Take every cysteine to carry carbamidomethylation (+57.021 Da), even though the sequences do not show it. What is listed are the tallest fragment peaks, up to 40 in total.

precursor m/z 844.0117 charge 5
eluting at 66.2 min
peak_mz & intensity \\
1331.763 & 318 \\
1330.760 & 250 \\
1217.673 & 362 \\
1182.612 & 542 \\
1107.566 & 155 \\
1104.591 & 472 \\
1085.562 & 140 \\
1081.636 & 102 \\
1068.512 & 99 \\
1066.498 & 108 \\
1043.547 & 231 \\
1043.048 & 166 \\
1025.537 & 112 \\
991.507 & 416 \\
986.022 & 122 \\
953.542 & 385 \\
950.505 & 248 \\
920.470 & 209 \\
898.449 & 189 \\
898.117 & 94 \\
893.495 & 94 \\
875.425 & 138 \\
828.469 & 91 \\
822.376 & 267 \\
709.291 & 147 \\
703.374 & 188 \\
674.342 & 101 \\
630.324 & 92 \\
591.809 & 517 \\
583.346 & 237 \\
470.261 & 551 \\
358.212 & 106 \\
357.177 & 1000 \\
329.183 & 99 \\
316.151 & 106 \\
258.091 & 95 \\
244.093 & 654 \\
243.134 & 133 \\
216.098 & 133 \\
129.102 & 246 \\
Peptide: N[Deamidated]PGSTNHIPFLEESPCGSQISSEHSVIKPPLGDSPGSLSR
Assignment confidence: long shot
Other possibilities: NPGSTN[Deamidated]HIPFLEESPCGSQISSEHSVIKPPLGDSPGSLSR (long shot)
Neutral mass: 4215.022 Da
Fragment matches (top candidate):
ion	m/z
internal SQI	329.183
y3-NH3	358.212
y12 2+	591.809
y7	703.374
b7	709.291
b8	822.376
y9	875.425
y26 3+	898.117
y26 3+ M+1	898.449
y20 2+	1025.537
b10	1066.498
y11	1085.562
y12	1182.612

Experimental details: Source organism: Homo sapiens. The digest was prepared with trypsin. Precursors were fragmented using HCD.